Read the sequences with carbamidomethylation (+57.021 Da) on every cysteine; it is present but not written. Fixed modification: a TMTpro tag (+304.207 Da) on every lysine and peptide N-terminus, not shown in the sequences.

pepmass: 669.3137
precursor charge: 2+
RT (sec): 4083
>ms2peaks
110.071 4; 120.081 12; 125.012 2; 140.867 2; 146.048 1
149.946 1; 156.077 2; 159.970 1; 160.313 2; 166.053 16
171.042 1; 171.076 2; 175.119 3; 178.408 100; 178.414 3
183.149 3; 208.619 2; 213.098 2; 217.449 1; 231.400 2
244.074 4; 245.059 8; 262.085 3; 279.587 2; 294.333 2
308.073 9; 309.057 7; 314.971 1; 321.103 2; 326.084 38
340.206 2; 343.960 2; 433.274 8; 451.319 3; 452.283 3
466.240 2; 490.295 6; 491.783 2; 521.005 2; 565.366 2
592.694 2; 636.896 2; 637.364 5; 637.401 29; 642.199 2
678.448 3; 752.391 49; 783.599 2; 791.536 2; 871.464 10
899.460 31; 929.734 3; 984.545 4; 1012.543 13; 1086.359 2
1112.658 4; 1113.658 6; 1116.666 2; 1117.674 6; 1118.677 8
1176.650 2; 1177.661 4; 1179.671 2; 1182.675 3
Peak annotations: y1 +M[Oxidation] = 166.053; y2 +C = 326.084; b1 +Q = 433.274; b2 +G = 490.295; b3 +F = 637.364; b4 +D = 752.391; b5 +F = 899.460; b6 +L = 1012.543; y2-CH4SO = 262.085; y2-H2O = 308.073; a5 = 871.464; a6 = 984.545; F immonium = 120.081
Putative IDs:
1) QGFDFLCM[Oxidation] - secure
Modified residues: oxidation on M8; Elemental formula: C53[13C]7H89N11[15N]2O17S2; Precursor mass error: +0.9 ppm; Share of listed intensity explained: 44%; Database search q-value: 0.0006; From protein: Protein arginine N-methyltransferase 5 (PRMT5, O14744); Position in protein: 36-43; Taxon: Homo sapiens; Precursor neutral mass: 1336.613 Da; Cleavage: one end was not made by the enzyme

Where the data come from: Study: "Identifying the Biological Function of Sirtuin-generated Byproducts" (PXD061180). Organism: Homo sapiens. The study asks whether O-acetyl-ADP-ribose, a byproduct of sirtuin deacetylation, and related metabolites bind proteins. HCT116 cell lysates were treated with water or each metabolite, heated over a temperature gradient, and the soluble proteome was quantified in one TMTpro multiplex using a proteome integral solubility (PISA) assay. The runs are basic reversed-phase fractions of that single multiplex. Conditions of this sample: strain: HCT116; material: cell lysate; extract: soluble fraction after 48-58 °C heat gradient; multiplexed treatments: water control, O-acetyl-ADP-ribose, ADP-ribose, nicotinamide, NAD, AMP (1 mM each). Digested with trypsin. Acquisition: HCD on Orbitrap Fusion Lumos.